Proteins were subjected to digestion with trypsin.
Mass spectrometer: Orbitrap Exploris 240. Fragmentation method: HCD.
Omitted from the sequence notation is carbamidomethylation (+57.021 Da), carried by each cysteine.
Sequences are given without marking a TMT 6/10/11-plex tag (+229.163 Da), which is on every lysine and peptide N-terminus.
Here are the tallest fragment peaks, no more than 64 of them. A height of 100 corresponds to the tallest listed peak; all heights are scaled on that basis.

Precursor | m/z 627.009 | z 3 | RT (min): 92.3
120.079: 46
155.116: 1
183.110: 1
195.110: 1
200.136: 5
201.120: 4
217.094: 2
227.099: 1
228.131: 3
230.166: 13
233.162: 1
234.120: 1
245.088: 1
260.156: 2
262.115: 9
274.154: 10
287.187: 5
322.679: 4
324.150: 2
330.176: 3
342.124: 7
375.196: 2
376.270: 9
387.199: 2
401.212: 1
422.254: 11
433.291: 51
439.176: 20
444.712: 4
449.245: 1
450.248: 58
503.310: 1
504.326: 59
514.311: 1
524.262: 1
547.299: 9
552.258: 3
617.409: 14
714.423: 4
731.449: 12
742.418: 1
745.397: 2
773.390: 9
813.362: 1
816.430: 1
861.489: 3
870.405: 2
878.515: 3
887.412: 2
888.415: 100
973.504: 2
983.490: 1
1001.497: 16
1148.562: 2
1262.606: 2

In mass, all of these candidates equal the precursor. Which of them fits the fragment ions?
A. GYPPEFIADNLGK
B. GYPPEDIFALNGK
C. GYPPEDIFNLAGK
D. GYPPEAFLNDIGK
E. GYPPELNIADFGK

The answer is GYPPEDIFNLAGK, option C. b and y ions that find a matching peak: 6 for A, 11 for B, 14 for C, 6 for D and 6 for E.

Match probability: 99%
Fragment matches: 120.079 -> F immonium | 195.110 -> PP internal | 200.136 -> NL-CO internal | 227.099 -> PE internal | 228.131 -> NL internal | 230.166 -> tag ion | 234.120 -> FN-CO internal | 262.115 -> FN internal | 287.187 -> b1 | 324.150 -> PPE internal | 342.124 -> PED internal | 375.196 -> IFN internal | 376.270 -> y1 | 422.254 -> a2 | 433.291 -> y2 | 439.176 -> PPED internal | 450.248 -> b2 | 504.326 -> y3 | 547.299 -> b3 | 552.258 -> PPEDI internal | 617.409 -> y4 | 714.423 -> y5-NH3 | 731.449 -> y5 | 745.397 -> a5 | 773.390 -> b5 | 861.489 -> y6-NH3 | 870.405 -> b6-H2O | 878.515 -> y6 | 888.415 -> b6 | 973.504 -> a7 | 983.490 -> b7-H2O | 1001.497 -> b7 | 1148.562 -> b8 | 1262.606 -> b9